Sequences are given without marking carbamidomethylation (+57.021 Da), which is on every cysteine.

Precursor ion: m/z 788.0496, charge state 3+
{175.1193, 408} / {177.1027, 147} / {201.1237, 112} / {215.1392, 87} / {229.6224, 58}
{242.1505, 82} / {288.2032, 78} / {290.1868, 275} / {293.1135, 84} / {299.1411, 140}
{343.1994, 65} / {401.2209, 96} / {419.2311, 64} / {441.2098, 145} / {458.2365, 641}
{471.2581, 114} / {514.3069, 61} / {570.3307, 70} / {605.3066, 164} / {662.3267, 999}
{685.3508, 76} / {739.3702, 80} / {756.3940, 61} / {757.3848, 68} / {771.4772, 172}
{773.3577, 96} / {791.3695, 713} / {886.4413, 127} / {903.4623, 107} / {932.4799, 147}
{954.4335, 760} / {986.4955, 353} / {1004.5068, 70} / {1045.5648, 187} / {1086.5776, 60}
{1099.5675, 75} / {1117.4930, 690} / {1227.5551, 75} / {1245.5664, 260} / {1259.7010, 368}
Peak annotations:
y1: 175.1193
y4: 458.2365
y4(2+): 229.6224
y5: 605.3066
y6: 662.3267
y7: 791.3695
y8: 954.4335
y9: 1117.4930
y10: 1245.5664
b5: 471.2581
b6: 570.3307
b7: 685.3508
b8: 756.3940
b9: 903.4623
b10: 1004.5068
y4-NH3: 441.2098
y7-H2O: 773.3577
y10-H2O: 1227.5551
b8-NH3: 739.3702
b9-NH3: 886.4413
b10-H2O: 986.4955
b11-H2O: 1099.5675
internal SL: 201.1237
internal TL: 215.1392
internal LQ: 242.1505
internal YE: 293.1135
internal TLQ: 343.1994
Suggested sequence: VGNSLVDAFTLQYYEGFPADR
Match confidence: 99%
Mods: none
Formula: C108H156N26O34
Backbone bonds with an ion: 14 of 20
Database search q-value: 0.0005
From protein: Bifunctional glucose-1-phosphatase/inositol phosphatase (agp, A0A7H8UID6)
Taxon: Enterobacter cloacae
Order not shown by the fragments: V1-L5, P18-D20

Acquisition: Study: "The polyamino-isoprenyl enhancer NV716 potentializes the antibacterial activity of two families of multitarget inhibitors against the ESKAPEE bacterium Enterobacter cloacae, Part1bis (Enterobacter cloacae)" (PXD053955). Organism: Enterobacter cloacae. The study tests whether the membrane-permeabilizing enhancer NV716 lets oxadiazolone (OX) and cyclipostin/cyclophostin (CyC) inhibitors act on Enterobacter cloacae. It identifies their protein targets by click-chemistry activity-based protein profiling. Cultures were treated with alkyne probes iBPyneOX or CyC32yne plus NV716, or DMSO plus NV716 as the control. Biotin-clicked proteins were enriched on streptavidin and compared by label-free quantification. The protease used was trypsin. What were the spectra measured on? Q Exactive Plus. Where isotope peaks gave a fragment's charge, it was converted to its singly charged m/z.